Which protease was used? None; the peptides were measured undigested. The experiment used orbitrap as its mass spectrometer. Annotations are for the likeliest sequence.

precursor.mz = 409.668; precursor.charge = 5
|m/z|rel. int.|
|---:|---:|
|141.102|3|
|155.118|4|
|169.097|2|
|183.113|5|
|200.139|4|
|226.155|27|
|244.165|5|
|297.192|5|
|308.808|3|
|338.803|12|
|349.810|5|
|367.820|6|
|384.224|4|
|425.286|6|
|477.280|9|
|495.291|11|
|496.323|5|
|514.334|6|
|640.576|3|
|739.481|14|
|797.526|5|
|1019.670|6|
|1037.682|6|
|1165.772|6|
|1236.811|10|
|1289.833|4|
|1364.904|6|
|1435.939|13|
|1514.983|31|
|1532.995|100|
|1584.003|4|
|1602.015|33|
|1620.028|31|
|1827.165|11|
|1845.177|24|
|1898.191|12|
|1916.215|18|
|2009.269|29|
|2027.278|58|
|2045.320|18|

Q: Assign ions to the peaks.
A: 141.102 (internal-AP-CO), 169.097 (internal-AP), 183.113 (b2-NH3), 200.139 (b2), 226.155 (y2-H2O), 244.165 (y2), 297.192 (b3), 384.224 (internal-APKS), 425.286 (b4), 495.291 (b5-NH3), 496.323 (internal-PAKAK), 514.334 (y5), 739.481 (y7), 1037.682 (y10), 1165.772 (y11), 1236.811 (y12), 1364.904 (y13), 1435.939 (y14), 1532.995 (y15), 1584.003 (b16-H2O), 1602.015 (b16), 1620.028 (y16), 1827.165 (y18-H2O), 1845.177 (y18), 1898.191 (b19), 1916.215 (y19)

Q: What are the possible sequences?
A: KAPKSPAKAKAVKPKAAKPK
Conf.: almost certain

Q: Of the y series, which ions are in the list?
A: y2, y5, y7, y10, y11, y12, y13, y14, y15, y16, y18 and y19.

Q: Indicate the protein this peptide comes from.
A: Histone H1.4 (H1-4, P10412), residues 183 to 202.

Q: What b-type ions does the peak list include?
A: b2, b3, b4, b16 and b19.

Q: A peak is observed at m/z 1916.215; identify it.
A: m/z 1916.215 is due to y19, that is, the last 19 residues (APKSPAKAKAVKPKAAKPK), charge 1+.